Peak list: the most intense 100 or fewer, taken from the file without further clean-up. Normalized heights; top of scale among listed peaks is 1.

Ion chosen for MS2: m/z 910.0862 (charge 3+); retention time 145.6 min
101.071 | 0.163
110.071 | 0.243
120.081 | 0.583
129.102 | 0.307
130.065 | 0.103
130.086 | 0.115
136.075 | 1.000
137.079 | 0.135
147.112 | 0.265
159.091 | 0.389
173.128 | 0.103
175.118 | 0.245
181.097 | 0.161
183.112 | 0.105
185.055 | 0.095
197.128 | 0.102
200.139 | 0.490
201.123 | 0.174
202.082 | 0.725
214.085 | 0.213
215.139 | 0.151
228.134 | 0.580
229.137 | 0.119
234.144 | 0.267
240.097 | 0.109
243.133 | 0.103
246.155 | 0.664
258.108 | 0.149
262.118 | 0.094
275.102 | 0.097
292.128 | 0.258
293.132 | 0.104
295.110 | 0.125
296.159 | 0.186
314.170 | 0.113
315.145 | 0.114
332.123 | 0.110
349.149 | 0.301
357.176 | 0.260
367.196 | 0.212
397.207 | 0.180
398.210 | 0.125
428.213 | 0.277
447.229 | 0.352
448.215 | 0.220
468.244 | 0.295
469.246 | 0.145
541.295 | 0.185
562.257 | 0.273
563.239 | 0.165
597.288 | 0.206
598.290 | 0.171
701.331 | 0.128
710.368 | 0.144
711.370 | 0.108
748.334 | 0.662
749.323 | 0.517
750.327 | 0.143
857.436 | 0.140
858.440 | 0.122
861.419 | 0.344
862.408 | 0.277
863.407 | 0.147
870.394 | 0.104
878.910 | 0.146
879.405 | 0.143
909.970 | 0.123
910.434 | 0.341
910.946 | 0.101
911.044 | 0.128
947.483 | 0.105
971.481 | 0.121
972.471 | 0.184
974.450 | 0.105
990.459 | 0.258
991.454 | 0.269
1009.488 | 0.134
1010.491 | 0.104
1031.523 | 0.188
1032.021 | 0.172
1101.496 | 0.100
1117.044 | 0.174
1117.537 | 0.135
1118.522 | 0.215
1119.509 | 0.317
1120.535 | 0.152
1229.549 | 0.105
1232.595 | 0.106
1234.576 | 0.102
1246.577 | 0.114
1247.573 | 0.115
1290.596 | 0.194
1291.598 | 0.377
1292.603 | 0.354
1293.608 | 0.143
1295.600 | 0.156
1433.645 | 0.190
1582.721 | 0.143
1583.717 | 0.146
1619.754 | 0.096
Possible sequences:
1. SNFM[+15.9949]SYLIHSVWQQEIWDSN[+0.9840]AR: moderate
2. SNFM[+15.9949]SYLIHSVWQ[+0.9840]QEIWDSNAR: very weak
3. SNFM[+15.9949]SYLIHSVWQQ[+0.9840]EIWDSNAR: very weak
Localization is not certain.
Precursor neutral mass: 2727.237 Da
Peaks accounted for under the best match:
| m/z | ion |
|---|---|
| 101.07 | immonium Q |
| 110.07 | immonium H |
| 120.08 | immonium F |
| 136.08 | immonium Y |
| 137.08 | immonium Y 13C |
| 159.09 | immonium W |
| 175.12 | y1 |
| 181.10 | y3²⁺ |
| 185.06 | b2-NH3 |
| 202.08 | b2 |
| 215.14 | internal EI-CO |
| 240.10 | internal QE-H2O |
| 243.13 | internal EI |
| 246.16 | y2 |
| 258.11 | internal QE |
| 262.12 | internal NF |
| 295.11 | internal FM[+15.9949] |
| 315.15 | internal WQ |
| 332.12 | b3-NH3 |
| 349.15 | b3 |
| 448.22 | y4 |
| 563.24 | y5 |
| 749.32 | y6 |
| 750.33 | y6 13C |
| 862.41 | y7 |
| 863.41 | y7 13C |
| 870.39 | y14-NH3²⁺ |
| 878.91 | y14²⁺ |
| 879.41 | y14²⁺ 13C |
| 990.46 | b16²⁺ |
| 991.45 | y8 |
| 1101.50 | y9-H2O |
| 1117.04 | y18²⁺ |
| 1117.54 | y18²⁺ 13C |
| 1119.51 | y9 |
| 1229.55 | y10-H2O |
| 1247.57 | y10 |
| 1295.60 | b11 |
| 1433.65 | y11 |
| 1619.75 | y13 |

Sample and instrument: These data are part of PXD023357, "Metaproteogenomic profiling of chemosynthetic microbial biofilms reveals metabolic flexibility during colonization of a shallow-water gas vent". The proteins underwent trypsin digestion.